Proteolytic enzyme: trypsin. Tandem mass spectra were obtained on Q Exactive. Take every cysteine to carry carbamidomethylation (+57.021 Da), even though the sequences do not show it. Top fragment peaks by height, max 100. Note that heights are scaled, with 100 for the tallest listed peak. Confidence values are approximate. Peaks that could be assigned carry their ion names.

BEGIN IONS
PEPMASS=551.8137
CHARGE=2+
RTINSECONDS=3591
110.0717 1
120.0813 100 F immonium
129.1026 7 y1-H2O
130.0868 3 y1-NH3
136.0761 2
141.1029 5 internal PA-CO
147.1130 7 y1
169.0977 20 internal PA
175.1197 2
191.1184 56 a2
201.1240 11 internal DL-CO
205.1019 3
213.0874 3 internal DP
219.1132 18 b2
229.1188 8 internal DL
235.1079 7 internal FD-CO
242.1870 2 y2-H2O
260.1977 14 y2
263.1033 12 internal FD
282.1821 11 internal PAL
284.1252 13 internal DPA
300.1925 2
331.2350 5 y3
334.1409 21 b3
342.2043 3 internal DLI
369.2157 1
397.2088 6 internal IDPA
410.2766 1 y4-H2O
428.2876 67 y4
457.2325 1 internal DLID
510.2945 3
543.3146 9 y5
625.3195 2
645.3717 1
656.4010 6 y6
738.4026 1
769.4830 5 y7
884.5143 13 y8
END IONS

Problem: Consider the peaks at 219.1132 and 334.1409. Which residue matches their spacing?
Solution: The residue mass of aspartate (D) is 115.0269, which matches the gap of 115.0277.

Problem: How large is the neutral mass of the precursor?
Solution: That works out to 1101.613 Da: (m/z − 1.00728) × 2.

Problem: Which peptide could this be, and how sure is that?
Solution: AFDLIDPALK - 0.99

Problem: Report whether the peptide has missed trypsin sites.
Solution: None present.

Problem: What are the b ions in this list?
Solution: b2 and b3.

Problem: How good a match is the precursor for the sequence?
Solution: The mass error is +5.3 ppm, as the calculated m/z is 551.8108.